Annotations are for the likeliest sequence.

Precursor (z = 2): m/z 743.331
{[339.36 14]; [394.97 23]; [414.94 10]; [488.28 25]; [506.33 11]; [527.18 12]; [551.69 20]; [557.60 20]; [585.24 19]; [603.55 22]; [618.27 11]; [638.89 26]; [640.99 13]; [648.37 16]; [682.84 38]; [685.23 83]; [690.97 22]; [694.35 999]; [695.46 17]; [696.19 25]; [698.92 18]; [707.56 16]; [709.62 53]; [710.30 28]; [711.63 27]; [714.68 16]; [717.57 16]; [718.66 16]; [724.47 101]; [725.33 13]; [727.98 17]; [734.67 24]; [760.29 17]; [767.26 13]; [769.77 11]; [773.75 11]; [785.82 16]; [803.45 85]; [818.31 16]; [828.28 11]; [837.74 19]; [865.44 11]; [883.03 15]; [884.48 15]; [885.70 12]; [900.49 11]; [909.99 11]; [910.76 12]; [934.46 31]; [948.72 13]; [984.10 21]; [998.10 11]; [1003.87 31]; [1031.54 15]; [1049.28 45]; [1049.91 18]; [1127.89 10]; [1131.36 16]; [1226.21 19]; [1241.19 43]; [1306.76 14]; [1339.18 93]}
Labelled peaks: y_4 = 488.28 | y_7 = 803.45 | y_8 = 934.46 | y_9 = 1049.28 | y_12²⁺ = 638.89 | b_6 = 682.84 | b_12 = 1339.18 | b_12-H3PO4 = 1241.19 | p-H3PO4²⁺ = 694.35
Peptide call: (ac)-S(ph)GGLDMSLDDIIK, 0.99
Modified residues: acetylation on the N-terminus and phosphorylation on S1
Elemental formula: C59H101N14O26PS
Monoisotopic mass: 1484.6470 Da
Matched intensity: 57%
Bond coverage: 6 of 12

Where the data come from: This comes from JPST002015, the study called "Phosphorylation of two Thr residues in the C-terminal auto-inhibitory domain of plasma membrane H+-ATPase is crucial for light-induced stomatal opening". This sample is of Arabidopsis thaliana origin. Experimental condition: material: guard cell protoplasts; extract: phosphopeptides (HAMMOC enrichment). Digestion protease: trypsin. MS used: LTQ Orbitrap. Low-resolution MS/MS; allow 0.5 m/z on fragment masses.